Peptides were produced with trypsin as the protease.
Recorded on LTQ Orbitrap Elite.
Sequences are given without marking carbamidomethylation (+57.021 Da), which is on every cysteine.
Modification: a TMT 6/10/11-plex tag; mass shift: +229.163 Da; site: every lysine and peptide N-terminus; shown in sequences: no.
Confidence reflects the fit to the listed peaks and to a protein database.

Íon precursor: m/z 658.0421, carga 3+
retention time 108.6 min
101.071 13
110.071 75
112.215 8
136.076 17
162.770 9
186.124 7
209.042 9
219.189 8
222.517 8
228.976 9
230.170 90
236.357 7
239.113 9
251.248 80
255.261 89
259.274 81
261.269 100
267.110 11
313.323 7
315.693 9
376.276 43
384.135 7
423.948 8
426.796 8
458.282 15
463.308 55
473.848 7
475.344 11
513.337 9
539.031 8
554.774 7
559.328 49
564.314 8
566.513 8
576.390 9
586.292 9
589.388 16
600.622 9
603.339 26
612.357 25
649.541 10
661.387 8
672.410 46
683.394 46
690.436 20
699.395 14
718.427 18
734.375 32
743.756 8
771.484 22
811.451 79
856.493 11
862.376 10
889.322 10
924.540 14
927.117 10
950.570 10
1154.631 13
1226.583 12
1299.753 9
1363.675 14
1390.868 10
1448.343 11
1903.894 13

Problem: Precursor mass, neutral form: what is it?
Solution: Computed: 1971.104 Da. Method: (m/z − 1.00728) × 3.

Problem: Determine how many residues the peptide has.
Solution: The peptide is 14 residues long.

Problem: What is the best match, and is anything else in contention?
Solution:
1. VEPGAQITEQNISK | 99%

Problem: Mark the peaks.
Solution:
m/z 101.071: Q immonium
m/z 230.170: intact tag
m/z 376.276: y1
m/z 458.282: b2
m/z 463.308: y2
m/z 576.390: y3
m/z 612.357: b4
m/z 683.394: b5
m/z 690.436: y4
m/z 811.451: b6
m/z 924.540: b7
m/z 1154.631: b9

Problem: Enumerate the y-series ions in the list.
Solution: y1, y2, y3 and y4.

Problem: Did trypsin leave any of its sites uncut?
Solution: Count: 0.

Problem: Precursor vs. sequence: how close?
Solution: The computed m/z is 658.0420; the error is therefore +0.1 ppm.